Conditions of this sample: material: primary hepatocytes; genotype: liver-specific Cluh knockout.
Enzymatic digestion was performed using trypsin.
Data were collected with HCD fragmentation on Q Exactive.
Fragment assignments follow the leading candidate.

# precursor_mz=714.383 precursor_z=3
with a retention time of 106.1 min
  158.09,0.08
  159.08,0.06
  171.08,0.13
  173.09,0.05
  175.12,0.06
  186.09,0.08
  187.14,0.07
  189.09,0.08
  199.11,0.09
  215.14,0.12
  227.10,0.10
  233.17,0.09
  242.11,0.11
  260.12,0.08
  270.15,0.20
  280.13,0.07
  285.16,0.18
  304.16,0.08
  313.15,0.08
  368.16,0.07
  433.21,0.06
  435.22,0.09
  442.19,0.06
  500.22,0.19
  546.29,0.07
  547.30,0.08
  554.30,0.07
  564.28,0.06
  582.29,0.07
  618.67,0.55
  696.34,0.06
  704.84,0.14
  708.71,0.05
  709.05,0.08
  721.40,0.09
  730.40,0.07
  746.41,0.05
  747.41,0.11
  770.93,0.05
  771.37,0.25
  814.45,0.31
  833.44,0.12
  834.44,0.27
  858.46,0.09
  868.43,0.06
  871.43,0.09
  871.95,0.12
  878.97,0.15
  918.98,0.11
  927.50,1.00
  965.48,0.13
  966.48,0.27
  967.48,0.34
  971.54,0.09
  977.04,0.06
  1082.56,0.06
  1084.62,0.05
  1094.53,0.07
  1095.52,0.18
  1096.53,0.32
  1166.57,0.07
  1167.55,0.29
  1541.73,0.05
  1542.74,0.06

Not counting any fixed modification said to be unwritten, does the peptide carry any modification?
Negative.

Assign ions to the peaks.
y16 2+ = 927.50, y16 3+ = 618.67, y14 2+ = 814.45, b3-H2O = 270.15, y15 2+ = 878.97, b2-H2O = 171.08, y16-NH3 2+ = 918.98, y12 2+ = 721.40, y8 = 971.54, y7 = 858.46, b2 = 189.09, prec-NH3 3+ isotope = 709.05, y6 = 730.40, y17 2+ = 977.04, prec-NH3 3+ = 708.71, y9 = 1084.62, y13 2+ = 770.93

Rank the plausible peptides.
STVPESVTQQILQQNQGRK (very strong)